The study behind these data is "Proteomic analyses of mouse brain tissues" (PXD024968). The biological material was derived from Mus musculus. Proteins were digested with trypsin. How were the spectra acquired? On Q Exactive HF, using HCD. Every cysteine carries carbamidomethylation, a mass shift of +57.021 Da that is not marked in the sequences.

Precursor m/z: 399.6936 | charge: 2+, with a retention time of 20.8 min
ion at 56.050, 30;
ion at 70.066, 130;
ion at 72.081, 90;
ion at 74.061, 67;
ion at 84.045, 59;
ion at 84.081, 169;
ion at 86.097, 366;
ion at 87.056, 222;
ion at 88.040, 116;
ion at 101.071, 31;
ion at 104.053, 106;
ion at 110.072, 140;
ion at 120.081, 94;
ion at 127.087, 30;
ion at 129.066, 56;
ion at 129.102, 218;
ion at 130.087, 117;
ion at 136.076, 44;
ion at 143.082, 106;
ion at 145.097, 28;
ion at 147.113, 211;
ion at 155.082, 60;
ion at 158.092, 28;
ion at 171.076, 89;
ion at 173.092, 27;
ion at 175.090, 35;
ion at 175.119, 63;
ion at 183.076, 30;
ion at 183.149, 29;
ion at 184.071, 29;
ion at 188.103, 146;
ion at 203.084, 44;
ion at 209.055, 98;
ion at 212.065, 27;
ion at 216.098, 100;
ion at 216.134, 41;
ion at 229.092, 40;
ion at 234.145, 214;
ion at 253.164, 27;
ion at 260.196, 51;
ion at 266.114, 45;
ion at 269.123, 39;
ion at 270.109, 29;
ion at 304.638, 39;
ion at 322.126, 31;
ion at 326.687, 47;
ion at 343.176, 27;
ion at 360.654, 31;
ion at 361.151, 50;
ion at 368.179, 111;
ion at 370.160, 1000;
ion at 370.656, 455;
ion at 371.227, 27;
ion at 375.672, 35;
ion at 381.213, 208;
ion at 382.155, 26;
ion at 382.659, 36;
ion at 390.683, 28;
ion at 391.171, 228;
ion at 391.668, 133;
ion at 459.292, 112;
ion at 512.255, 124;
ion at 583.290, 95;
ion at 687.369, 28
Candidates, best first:
1. NTAMFSK	very strong
Mods: none | Formula: C34H55N9O11S | Calculated mass: 797.3742 Da | Mass error: -1.9 ppm | Explained intensity: 33% | Backbone bonds with an ion: 5 of 6 | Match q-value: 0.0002 | Precursor neutral mass: 797.373 Da
Interpreted peaks: {"imm. T": 74.061, "imm. K-NH3": 84.081, "a1": 87.056, "imm. M": 104.053, "imm. F": 120.081, "y1-H2O": 129.102, "y1-NH3": 130.087, "y1": 147.113, "a2": 188.103, "b2": 216.098, "y2-H2O": 216.134, "y2": 234.145, "b3-H2O": 269.123, "b3-NH3": 270.109, "y3": 381.213, "y4": 512.255, "y5": 583.290}